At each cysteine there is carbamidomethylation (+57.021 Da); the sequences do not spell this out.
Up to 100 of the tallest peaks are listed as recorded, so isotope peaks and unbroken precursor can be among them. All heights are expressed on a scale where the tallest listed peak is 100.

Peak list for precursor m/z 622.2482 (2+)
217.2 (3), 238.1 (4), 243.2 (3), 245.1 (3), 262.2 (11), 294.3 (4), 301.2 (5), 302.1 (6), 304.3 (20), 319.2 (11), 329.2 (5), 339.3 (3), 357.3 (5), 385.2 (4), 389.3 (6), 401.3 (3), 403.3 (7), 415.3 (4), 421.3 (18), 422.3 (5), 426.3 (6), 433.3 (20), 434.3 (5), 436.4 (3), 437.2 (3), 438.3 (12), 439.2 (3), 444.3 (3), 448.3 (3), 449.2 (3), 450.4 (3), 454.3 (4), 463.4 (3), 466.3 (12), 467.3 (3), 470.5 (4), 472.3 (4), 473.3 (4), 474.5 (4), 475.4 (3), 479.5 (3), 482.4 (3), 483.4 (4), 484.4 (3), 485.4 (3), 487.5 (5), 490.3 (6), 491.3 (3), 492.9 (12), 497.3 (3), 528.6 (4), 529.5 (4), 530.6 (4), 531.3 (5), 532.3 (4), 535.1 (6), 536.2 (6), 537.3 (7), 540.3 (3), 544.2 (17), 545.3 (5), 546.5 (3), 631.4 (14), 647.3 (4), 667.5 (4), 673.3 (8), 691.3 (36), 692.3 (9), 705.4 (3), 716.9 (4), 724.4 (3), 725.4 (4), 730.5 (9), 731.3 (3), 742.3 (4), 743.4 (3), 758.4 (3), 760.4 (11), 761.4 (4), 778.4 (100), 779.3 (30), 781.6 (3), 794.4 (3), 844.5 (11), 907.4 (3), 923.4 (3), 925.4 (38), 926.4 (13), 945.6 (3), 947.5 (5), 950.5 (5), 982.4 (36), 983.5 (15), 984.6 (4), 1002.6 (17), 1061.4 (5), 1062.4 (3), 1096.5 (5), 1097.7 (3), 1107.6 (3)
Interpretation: M(+15.99)NGFSEEEER
Conf.: 99%
Theoretical neutral mass: 1242.4823 Da
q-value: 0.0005
Peak annotations: 245.1 b2-17, 262.2 b2, 301.2 b3-18, 302.1 b3-17, 304.3 y2, 319.2 b3, 415.3 y3-18, 433.3 y3, 434.3 y3 M+1, 438.3 a4, 466.3 b4, 467.3 b4 M+1, 544.2 y4-18, 673.3 y5-18, 691.3 y5, 692.3 y5 M+1, 760.4 y6-18, 778.4 y6, 779.3 y6 M+1, 794.4 b7-17, 907.4 y7-18, 923.4 b8-17, 925.4 y7, 926.4 y7 M+1, 982.4 y8, 983.5 y8 M+1, 1096.5 y9, 1097.7 y9 M+1

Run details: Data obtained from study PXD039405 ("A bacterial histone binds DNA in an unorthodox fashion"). Sample details: organism: Bdellovibrio bacteriovorus; material: cells; extract: sucrose gradient top fraction (soluble cytosolic proteins); method: LTQ Orbitrap Velos, CID, 120 min stepped gradient. Proteolysis was carried out with trypsin. The fragmentation method was CID. Expect fragment mass errors of up to 0.5 m/z.